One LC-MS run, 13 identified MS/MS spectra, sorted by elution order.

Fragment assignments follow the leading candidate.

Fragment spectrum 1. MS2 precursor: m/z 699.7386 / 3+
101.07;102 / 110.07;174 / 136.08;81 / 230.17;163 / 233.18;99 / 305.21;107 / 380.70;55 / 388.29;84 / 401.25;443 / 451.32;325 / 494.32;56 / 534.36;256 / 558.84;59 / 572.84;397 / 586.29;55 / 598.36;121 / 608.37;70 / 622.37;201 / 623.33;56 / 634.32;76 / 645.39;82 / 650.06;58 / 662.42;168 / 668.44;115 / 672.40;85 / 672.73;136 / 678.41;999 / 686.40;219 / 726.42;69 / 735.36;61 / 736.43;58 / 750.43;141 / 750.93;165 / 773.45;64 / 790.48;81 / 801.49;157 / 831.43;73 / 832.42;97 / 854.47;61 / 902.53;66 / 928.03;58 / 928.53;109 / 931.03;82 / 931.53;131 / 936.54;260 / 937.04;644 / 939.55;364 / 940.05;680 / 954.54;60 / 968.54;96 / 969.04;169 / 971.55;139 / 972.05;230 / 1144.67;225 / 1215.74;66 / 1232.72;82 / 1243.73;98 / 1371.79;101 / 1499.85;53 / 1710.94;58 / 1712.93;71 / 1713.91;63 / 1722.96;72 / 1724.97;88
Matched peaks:
451.32 y1
598.36 y2
726.42 y3
854.47 y4
801.49 b4
401.25 b4(2+)
1144.67 b7
572.84 b7(2+)
1243.73 b8
622.37 b8(2+)
1371.79 b9
686.40 b9(2+)
1499.85 b10
750.43 b10(2+)
534.36 y2-CH4SO
662.42 y3-CH4SO
790.48 y4-CH4SO
1232.72 y8-CH4SO
1215.74 a8
678.41 parent-CH4SO(3+)
645.39 internal K[TMTpro]PD
101.07 immonium Q
305.21 whole tag
750.93 b10(2+)+i
Matches:
  RK[TMTpro]PDTIEVQQM[Oxidation]K[TMTpro] - very strong, 99%
Monoisotopic mass: 2096.1909 Da | Neutral mass: 2096.194 Da

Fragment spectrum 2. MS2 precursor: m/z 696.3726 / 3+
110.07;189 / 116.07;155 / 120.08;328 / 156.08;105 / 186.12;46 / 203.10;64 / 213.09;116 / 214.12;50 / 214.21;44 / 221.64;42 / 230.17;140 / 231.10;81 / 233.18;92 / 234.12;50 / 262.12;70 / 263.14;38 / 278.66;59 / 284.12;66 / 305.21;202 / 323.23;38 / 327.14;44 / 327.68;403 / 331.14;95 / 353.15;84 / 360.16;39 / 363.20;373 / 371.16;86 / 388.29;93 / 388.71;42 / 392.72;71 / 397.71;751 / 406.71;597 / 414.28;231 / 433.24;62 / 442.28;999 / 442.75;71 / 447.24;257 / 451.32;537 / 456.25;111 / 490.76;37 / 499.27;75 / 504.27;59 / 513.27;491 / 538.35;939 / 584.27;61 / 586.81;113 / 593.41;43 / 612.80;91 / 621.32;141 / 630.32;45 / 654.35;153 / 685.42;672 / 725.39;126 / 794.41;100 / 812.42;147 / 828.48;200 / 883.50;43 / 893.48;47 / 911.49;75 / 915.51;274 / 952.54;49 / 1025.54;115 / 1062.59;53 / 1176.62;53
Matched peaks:
451.32 y1
538.35 y2
685.42 y3
828.48 y4
915.51 y5
1062.59 y6
1176.62 y7
442.28 b1
221.64 b1(2+)
654.35 b3
327.68 b3(2+)
725.39 b4
363.20 b4(2+)
812.42 b5
406.71 b5(2+)
911.49 b6
456.25 b6(2+)
1025.54 b7
513.27 b7(2+)
586.81 b8(2+)
630.32 b9(2+)
794.41 b5-H2O
397.71 b5-H2O(2+)
893.48 b6-H2O
447.24 b6-H2O(2+)
504.27 b7-H2O(2+)
621.32 b9-H2O(2+)
414.28 a1
883.50 a6
186.12 internal VN-CO
203.10 internal SE[Methyl]-CO
213.09 internal PD
214.12 internal VN
231.10 internal SE[Methyl]
234.12 internal NF-CO
262.12 internal NF
284.12 internal PDA
371.16 internal PDAS
584.27 internal PDASVN
110.07 immonium H
120.08 immonium F
305.21 whole tag
Matches:
  [TMTpro]-HPDASVNFSE[Methyl]FSK[TMTpro] - strong, 90%
Monoisotopic mass: 2086.0980 Da | Protein: High mobility group protein B1 (HMGB1, P09429) | Species: Homo sapiens | Neutral mass: 2086.096 Da

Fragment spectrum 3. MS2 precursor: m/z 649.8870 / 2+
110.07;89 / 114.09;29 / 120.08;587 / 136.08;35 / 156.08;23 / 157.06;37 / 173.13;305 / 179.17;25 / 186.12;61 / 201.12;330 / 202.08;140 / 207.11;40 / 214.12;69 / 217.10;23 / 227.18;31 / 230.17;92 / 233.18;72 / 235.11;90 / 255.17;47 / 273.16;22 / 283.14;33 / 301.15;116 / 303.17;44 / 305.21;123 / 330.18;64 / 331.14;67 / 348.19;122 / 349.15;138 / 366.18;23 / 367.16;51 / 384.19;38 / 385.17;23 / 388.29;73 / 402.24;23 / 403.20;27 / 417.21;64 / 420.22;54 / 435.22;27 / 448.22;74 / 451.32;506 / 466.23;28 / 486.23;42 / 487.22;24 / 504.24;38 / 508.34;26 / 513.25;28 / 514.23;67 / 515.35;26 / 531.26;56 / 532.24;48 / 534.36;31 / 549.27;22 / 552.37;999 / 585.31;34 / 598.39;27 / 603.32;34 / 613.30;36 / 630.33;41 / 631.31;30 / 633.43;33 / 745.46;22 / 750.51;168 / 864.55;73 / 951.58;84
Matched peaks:
451.32 y1
552.37 y2
750.51 y4
864.55 y5
951.58 y6
201.12 b2
348.19 b3
435.22 b4
549.27 b5
534.36 y2-H2O
633.43 y3-H2O
330.18 b3-H2O
417.21 b4-H2O
531.26 b5-H2O
532.24 b5-NH3
630.33 b6-H2O
631.31 b6-NH3
173.13 a2
186.12 internal NV-CO
202.08 internal SN
207.11 internal FS-CO
214.12 internal NV
217.10 internal FS-H2O
235.11 internal FS
283.14 internal SNV-H2O
301.15 internal SNV
331.14 internal FSN-H2O
349.15 internal FSN
448.22 internal FSNV
120.08 immonium F
305.21 whole tag
Matches:
  SLFSNVVTK[TMTpro] - very strong, 99%
Monoisotopic mass: 1297.7566 Da | Protein: Bifunctional purine biosynthesis protein ATIC (ATIC, P31939) | Species: Homo sapiens | Neutral mass: 1297.759 Da

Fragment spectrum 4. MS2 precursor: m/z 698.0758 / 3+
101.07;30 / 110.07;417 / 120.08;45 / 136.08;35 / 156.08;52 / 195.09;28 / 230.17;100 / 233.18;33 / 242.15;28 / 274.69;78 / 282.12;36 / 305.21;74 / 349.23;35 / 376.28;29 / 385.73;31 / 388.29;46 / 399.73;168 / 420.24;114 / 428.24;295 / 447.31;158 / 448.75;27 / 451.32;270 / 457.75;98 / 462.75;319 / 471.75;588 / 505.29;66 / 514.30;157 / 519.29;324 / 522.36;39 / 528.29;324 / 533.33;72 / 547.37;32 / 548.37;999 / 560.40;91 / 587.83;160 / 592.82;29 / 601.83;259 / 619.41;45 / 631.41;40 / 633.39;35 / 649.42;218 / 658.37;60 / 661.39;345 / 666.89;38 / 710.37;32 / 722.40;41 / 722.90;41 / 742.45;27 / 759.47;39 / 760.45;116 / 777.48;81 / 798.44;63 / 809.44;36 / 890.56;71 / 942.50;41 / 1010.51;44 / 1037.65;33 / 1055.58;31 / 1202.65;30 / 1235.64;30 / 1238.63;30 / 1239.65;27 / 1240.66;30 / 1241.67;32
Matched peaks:
451.32 y1
548.37 y2
274.69 y2(2+)
649.42 y3
777.48 y4
890.56 y5
420.24 b1
533.33 b2
661.39 b3
798.44 b4
399.73 b4(2+)
428.24 b5(2+)
942.50 b6
471.75 b6(2+)
1055.58 b7
528.29 b7(2+)
1202.65 b8
601.83 b8(2+)
658.37 b9(2+)
722.40 b10(2+)
631.41 y3-H2O
759.47 y4-H2O
760.45 y4-NH3
462.75 b6-H2O(2+)
519.29 b7-H2O(2+)
592.82 b8-H2O(2+)
633.39 a3
195.09 internal HG
242.15 internal LQ
282.12 internal HGS
101.07 immonium Q
110.07 immonium H
120.08 immonium F
305.21 whole tag
722.90 b10(2+)+i
Matches:
  [TMTpro]-DLQHGSLFLQTPK[TMTpro] - very strong, 99%
Monoisotopic mass: 2091.1974 Da | Protein: L-lactate dehydrogenase B chain (LDHB, P07195) | Species: Homo sapiens | Neutral mass: 2091.206 Da

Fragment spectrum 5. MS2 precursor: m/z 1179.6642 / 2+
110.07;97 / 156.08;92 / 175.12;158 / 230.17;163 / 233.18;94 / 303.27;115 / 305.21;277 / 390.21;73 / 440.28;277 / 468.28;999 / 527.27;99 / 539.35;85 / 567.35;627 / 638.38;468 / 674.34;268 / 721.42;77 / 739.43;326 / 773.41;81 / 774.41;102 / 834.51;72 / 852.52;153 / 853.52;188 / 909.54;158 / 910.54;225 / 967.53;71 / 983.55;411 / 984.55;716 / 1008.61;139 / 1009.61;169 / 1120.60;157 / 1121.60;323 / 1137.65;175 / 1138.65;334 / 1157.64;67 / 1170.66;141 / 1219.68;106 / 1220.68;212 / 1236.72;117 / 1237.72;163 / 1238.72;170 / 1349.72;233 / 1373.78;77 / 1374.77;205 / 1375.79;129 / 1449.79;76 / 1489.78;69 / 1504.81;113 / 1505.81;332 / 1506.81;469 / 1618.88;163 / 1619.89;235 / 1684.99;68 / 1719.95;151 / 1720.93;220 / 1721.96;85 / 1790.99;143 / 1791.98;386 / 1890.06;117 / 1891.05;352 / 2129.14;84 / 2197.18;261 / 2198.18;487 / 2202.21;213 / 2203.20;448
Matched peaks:
175.12 y1
390.21 y3
527.27 y4
674.34 y5
773.41 y6
983.55 y8
1120.60 y9
1219.68 y10
1504.81 y13
468.28 b1
567.35 b2
638.38 b3
739.43 b4
852.52 b5
909.54 b6
1008.61 b7
1137.65 b8
1236.72 b9
1373.78 b10
721.42 b4-H2O
834.51 b5-H2O
440.28 a1
539.35 a2
110.07 immonium H
305.21 whole tag
774.41 y6+i
853.52 b5+i
910.54 b6+i
984.55 y8+i
1009.61 b7+i
1121.60 y9+i
1138.65 b8+i
1237.72 b9+i
1238.72 b9+2i
1505.81 y13+i
1506.81 y13+2i
Matches:
  [TMTpro]-YVATLGVEVHPLVFHTNR at M+2 - very strong, 99%
Monoisotopic mass: 2355.3024 Da | Protein: GTP-binding nuclear protein Ran (RAN, P62826) | Species: Homo sapiens | Neutral mass: 2357.314 Da (M+2 peak)

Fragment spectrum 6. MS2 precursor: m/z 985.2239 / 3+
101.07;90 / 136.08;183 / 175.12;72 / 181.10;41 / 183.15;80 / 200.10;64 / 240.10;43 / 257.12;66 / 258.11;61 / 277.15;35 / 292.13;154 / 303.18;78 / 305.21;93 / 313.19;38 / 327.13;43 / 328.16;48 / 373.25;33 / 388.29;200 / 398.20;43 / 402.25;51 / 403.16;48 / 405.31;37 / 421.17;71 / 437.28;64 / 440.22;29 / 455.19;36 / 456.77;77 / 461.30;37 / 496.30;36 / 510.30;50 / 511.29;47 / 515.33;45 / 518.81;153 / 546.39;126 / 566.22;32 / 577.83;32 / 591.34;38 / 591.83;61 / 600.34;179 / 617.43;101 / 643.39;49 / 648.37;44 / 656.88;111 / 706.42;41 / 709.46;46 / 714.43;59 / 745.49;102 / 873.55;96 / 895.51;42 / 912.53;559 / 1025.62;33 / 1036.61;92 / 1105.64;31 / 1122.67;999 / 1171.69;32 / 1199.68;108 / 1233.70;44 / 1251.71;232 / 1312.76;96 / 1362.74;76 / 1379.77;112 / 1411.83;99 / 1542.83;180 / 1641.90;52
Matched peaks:
175.12 y1
303.18 y2
402.25 y3
515.33 y4
643.39 y5
714.43 y6
912.53 y8
456.77 y8(2+)
1025.62 y9
1122.67 y10
1251.71 y11
1379.77 y12
1542.83 y13
1641.90 y14
546.39 b2
617.43 b3
745.49 b4
373.25 b4(2+)
873.55 b5
437.28 b5(2+)
1036.61 b6
518.81 b6(2+)
1199.68 b7
600.34 b7(2+)
1312.76 b8
656.88 b8(2+)
1411.83 b9
706.42 b9(2+)
895.51 y8-NH3
1105.64 y10-NH3
1233.70 y11-H2O
1362.74 y12-NH3
510.30 b6-NH3(2+)
591.34 b7-H2O(2+)
591.83 b7-NH3(2+)
648.37 b8-NH3(2+)
405.31 a1
1171.69 a7
200.10 internal AQ
240.10 internal QE-H2O
257.12 internal QQ
258.11 internal QE
277.15 internal YL
292.13 internal QY
313.19 internal LAQ
327.13 internal YY
328.16 internal AQQ
398.20 internal PTAQ
403.16 internal YQE-H2O
421.17 internal YQE
440.22 internal YYL
455.19 internal QYY
511.29 internal PTAQL
101.07 immonium Q
136.08 immonium Y
305.21 whole tag
Matches:
  K[TMTpro]LAQQYYLVYQEPIPTAQLVQR - very strong, 98%
Monoisotopic mass: 2952.6398 Da | Protein: Proteasome subunit alpha type-2 (PSMA2, P25787) | Species: Homo sapiens | Neutral mass: 2952.650 Da

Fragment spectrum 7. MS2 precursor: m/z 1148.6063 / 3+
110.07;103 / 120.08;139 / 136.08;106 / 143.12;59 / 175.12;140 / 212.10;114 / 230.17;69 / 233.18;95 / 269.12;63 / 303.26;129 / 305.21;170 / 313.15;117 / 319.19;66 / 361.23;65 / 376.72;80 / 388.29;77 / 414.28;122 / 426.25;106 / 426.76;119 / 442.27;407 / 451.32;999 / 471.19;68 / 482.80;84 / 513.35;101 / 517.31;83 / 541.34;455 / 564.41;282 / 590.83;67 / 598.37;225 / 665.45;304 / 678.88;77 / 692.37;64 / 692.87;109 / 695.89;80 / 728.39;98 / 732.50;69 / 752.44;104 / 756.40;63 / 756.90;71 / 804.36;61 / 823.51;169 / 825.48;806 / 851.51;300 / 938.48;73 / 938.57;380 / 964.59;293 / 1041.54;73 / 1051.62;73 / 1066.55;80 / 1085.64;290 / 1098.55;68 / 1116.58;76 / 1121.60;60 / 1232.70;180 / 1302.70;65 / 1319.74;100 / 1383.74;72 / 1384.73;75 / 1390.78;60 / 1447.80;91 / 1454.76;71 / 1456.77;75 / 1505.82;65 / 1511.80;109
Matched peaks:
451.32 y1
564.41 y2
665.45 y3
825.48 y4
938.57 y5
1085.64 y6
1232.70 y7
1447.80 y9
442.27 b1
541.34 b2
598.37 b3
752.44 b5
376.72 b5(2+)
851.51 b6
426.25 b6(2+)
964.59 b7
482.80 b7(2+)
1051.62 b8
1383.74 b11
692.37 b11(2+)
1454.76 b12
1511.80 b13
756.40 b13(2+)
517.31 b8-H2O(2+)
590.83 b9-H2O(2+)
1319.74 b11-CH4SO
1390.78 b12-CH4SO
414.28 a1
513.35 a2
823.51 a6
212.10 internal PN
269.12 internal GPN
313.15 internal PNT
110.07 immonium H
120.08 immonium F
305.21 whole tag
426.76 b6(2+)+i
692.87 b11(2+)+i
756.90 b13(2+)+i
Matches:
  [TMTpro]-HVGPGVLSM[Oxidation]ANAGPNTNGSQFFIC[Carbamidomethyl]TIK[TMTpro] at M+2 - strong, 95%
Monoisotopic mass: 3440.7830 Da | Protein: Peptidyl-prolyl cis-trans isomerase F, mitochondrial (PPIF, P30405) | Species: Homo sapiens | Neutral mass: 3442.797 Da (M+2 peak)

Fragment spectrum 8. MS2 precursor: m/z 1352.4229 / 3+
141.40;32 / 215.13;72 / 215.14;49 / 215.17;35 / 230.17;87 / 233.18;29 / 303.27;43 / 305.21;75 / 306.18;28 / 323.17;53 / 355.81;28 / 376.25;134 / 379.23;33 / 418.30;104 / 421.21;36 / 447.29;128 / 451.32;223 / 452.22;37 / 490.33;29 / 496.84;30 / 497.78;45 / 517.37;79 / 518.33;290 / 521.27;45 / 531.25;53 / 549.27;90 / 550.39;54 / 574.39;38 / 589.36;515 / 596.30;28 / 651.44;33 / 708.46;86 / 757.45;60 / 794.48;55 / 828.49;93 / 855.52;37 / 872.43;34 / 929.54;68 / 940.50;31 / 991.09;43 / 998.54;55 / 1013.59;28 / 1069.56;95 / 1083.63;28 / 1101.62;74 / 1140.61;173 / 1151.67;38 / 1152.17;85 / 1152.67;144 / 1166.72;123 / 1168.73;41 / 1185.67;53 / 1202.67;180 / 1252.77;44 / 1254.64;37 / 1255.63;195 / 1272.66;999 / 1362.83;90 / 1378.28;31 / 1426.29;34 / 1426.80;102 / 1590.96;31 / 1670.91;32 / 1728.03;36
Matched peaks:
451.32 y1
550.39 y2
651.44 y3
708.46 y4
855.52 y5
1166.72 y8
1362.83 y10
1590.96 y12
991.09 y16(2+)
1152.17 y19(2+)
1426.29 y25(2+)
376.25 b1
447.29 b2
518.33 b3
589.36 b4
757.45 b6
828.49 b7
929.54 b8
1101.62 b10
1202.67 b11
1083.63 b10-H2O
490.33 a3
215.14 internal TL
323.17 internal PPQ
421.21 internal PPPE
452.22 internal PPEGA
549.27 internal PPPEGA
305.21 whole tag
1152.67 y19(2+)+i
1426.80 y25(2+)+i
Matches:
  [TMTpro]-AAAAPAATTATPPPEGAPPQPGVHN[Deamidated]LPVPTLFGTVK[TMTpro] at M+2 - strong, 90%
Monoisotopic mass: 4052.2232 Da | Protein: Zinc finger CCCH domain-containing protein 4 (ZC3H4, Q9UPT8) | Species: Homo sapiens | Neutral mass: 4054.247 Da (M+2 peak)

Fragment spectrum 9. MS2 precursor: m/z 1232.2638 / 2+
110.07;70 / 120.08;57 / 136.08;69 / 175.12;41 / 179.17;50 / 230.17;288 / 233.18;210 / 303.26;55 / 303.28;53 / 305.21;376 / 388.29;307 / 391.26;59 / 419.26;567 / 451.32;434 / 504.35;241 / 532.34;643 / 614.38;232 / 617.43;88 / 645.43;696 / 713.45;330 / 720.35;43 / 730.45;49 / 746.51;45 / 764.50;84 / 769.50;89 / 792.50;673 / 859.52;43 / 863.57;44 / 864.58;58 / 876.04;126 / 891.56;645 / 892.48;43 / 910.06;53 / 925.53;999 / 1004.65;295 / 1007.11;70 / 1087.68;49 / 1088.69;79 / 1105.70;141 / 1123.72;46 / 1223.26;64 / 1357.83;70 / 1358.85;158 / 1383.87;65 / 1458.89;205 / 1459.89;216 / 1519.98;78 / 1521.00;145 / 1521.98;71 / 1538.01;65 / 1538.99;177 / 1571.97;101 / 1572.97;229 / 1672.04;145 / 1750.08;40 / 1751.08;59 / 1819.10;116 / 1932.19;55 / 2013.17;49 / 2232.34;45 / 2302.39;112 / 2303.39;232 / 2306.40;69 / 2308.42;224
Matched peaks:
451.32 y1
614.38 y2
713.45 y3
925.53 y5
1357.83 y6
1458.89 y7
1571.97 y8
419.26 b1
532.34 b2
645.43 b3
792.50 b4
891.56 b5
1004.65 b6
1105.70 b7
1538.01 b8
769.50 b8(2+)
1750.08 b10
1087.68 b7-H2O
1519.98 b8-H2O
391.26 a1
504.35 a2
617.43 a3
764.50 a4
863.57 a5
1223.26 parent-NH3(2+)
746.51 internal VITK[TMTpro]
120.08 immonium F
136.08 immonium Y
305.21 whole tag
864.58 a5+i
1088.69 b7-H2O+i
1358.85 y6+i
1459.89 y7+i
1521.00 b8-H2O+i
1572.97 y8+i
1751.08 b10+i
Matches:
  [TMTpro]-NILFVITK[TMTpro]PDVYK[TMTpro] at M+1 - very strong, 99%
Monoisotopic mass: 2461.5130 Da | Neutral mass: 2462.513 Da (M+1 peak)

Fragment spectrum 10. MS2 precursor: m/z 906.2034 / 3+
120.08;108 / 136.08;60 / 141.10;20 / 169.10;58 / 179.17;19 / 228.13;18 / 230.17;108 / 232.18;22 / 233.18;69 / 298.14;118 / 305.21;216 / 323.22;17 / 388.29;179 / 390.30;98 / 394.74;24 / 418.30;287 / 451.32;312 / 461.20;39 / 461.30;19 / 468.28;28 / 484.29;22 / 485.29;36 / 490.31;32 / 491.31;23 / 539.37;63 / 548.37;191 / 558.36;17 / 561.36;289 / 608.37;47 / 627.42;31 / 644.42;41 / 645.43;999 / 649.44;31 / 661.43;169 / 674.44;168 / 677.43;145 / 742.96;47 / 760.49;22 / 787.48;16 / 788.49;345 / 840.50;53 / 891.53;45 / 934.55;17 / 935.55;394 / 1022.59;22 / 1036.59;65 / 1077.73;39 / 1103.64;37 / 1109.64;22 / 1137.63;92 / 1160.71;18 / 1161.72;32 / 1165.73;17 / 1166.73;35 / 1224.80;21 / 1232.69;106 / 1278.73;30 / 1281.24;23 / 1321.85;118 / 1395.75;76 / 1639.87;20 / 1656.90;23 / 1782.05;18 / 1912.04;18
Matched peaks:
451.32 y1
548.37 y2
645.43 y3
323.22 y3(2+)
1077.73 y4
539.37 y4(2+)
1224.80 y5
1321.85 y6
661.43 y6(2+)
742.96 y7(2+)
1782.05 y10
891.53 y10(2+)
418.30 b1
561.36 b2
674.44 b3
788.49 b4
935.55 b5
1103.64 b7
1232.69 b8
1395.75 b9
1639.87 b11
1036.59 b12(2+)
627.42 y3-H2O
390.30 a1
760.49 a4
141.10 internal PA-CO
169.10 internal PA
228.13 internal IN
298.14 internal PAE
461.20 internal PAEY
677.43 internal PFK[TMTpro]
840.50 internal YPFK[TMTpro]
120.08 immonium F
136.08 immonium Y
305.21 whole tag
Matches:
  [TMTpro]-IE[Methyl]INFPAEYPFK[TMTpro]PPK[TMTpro] - strong, 90%
Monoisotopic mass: 2715.5821 Da | Protein: Ubiquitin-conjugating enzyme E2 L3 (UBE2L3, P68036) | Species: Homo sapiens | Neutral mass: 2715.588 Da

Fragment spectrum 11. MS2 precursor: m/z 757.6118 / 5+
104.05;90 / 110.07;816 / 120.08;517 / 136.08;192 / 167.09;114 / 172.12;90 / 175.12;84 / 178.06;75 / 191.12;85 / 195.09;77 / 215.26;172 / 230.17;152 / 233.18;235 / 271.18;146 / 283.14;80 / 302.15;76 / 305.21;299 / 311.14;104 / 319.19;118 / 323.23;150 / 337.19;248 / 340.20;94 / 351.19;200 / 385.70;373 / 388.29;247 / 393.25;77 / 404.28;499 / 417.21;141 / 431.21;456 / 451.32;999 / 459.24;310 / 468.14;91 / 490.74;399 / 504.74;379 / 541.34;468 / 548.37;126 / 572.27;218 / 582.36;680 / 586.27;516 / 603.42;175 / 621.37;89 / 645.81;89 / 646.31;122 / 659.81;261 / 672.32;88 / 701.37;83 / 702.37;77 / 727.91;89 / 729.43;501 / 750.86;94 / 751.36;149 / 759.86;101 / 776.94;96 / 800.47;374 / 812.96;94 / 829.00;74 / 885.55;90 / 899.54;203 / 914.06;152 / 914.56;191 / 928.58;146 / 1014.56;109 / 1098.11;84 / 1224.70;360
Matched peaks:
451.32 y1
582.36 y2
729.43 y3
800.47 y4
899.54 y5
1014.56 y6
1224.70 y8
829.00 y9(2+)
885.55 y10(2+)
914.06 y11(2+)
404.28 b1
541.34 b2
271.18 b2(2+)
701.37 b3
351.19 b3(2+)
431.21 b4(2+)
504.74 b5(2+)
586.27 b6(2+)
659.81 b7(2+)
759.86 b9(2+)
750.86 b9-H2O(2+)
167.09 internal GH-CO
195.09 internal GH
283.14 internal FY-CO
302.15 internal PFG
311.14 internal FY
468.14 internal C[Carbamidomethyl]C[Carbamidomethyl]F
603.42 internal GLK[TMTpro]
104.05 immonium M
110.07 immonium H
120.08 immonium F
136.08 immonium Y
305.21 whole tag
751.36 b9-H2O(2+)+i
914.56 y11(2+)+i
Matches:
  [TMTpro]-VHC[Carbamidomethyl]C[Carbamidomethyl]FYFISPFGHGLK[TMTpro]PLDVAFMK[TMTpro] at M+1 - very strong, 99%
Monoisotopic mass: 3782.0121 Da | Protein: Septin-2 (SEPTIN2, Q15019) | Species: Homo sapiens | Neutral mass: 3783.023 Da (M+1 peak)

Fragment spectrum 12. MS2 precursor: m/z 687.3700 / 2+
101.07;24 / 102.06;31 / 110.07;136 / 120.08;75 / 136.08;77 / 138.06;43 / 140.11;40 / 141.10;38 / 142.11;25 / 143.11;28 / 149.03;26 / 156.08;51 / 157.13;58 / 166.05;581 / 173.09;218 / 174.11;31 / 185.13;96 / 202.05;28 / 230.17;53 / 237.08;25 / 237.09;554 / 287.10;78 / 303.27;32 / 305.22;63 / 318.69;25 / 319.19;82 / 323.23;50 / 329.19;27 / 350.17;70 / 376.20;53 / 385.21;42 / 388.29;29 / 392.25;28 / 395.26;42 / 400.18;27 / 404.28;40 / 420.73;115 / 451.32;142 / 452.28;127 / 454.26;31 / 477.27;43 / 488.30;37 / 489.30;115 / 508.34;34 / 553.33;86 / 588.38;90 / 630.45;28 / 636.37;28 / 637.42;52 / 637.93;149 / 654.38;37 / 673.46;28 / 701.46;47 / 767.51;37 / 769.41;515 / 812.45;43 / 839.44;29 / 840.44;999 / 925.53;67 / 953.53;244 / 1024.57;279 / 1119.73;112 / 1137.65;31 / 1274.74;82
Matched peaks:
166.05 y1
237.09 y2
350.17 y3
452.28 b1
553.33 b2
654.38 b3
769.41 b4
840.44 b5
953.53 b6
1024.57 b7
1137.65 b8
102.06 y1-CH4SO
173.09 y2-CH4SO
636.37 b3-H2O
812.45 a5
925.53 a6
157.13 internal AI-CO
185.13 internal AI
120.08 immonium F
305.22 whole tag
Matches:
  [TMTpro]-FTTDAIALAM[Oxidation] - very strong, 99%
Monoisotopic mass: 1372.7233 Da | Protein: Proteasome subunit beta type-9 (PSMB9, P28065) | Species: Homo sapiens | Neutral mass: 1372.725 Da

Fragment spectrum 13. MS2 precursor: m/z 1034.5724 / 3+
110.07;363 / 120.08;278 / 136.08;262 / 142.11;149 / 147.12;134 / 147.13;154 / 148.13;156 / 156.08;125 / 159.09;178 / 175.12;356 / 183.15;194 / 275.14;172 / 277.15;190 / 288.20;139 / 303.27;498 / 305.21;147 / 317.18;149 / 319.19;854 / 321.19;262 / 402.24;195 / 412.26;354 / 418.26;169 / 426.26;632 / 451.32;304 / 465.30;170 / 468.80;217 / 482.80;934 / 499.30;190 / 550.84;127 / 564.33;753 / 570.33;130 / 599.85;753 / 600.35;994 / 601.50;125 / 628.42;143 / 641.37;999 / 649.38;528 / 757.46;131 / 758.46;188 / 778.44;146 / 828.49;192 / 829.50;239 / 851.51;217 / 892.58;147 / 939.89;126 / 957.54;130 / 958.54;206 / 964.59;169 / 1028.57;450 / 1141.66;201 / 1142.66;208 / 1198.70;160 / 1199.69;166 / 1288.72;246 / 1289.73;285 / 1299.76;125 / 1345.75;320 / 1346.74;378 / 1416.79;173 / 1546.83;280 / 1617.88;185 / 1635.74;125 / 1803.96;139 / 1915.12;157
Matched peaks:
175.12 y1
288.20 y2
402.24 y3
628.42 y5
757.46 y6
828.49 y7
957.54 y8
1028.57 y9
1141.66 y10
1288.72 y11
1345.75 y12
1416.79 y13
499.30 b2
570.33 b3
641.37 b4
321.19 b4(2+)
851.51 b6
426.26 b6(2+)
964.59 b7
482.80 b7(2+)
564.33 b8(2+)
1198.70 b9
599.85 b9(2+)
649.38 b10(2+)
110.07 immonium H
120.08 immonium F
136.08 immonium Y
159.09 immonium W
305.21 whole tag
600.35 b9(2+)+i
758.46 y6+i
829.50 y7+i
958.54 y8+i
1142.66 y10+i
1199.69 b9+i
1289.73 y11+i
1346.74 y12+i
Matches:
  [TMTpro]-GHAAPILYAVWAEAGFLAEAELLNLR at M+2 - very strong, 99%
Monoisotopic mass: 3098.6878 Da | Protein: Transketolase (TKT, P29401) | Species: Homo sapiens | Neutral mass: 3100.695 Da (M+2 peak)

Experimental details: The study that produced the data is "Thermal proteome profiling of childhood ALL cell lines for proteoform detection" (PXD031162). Organism: Homo sapiens. The sample: material: cells; health: childhood B cell precursor acute lymphoblastic leukemia; extract: soluble protein after heat treatment; fraction: 55. The digestion used trypsin. Instrument: Q Exactive HF; fragmentation: HCD.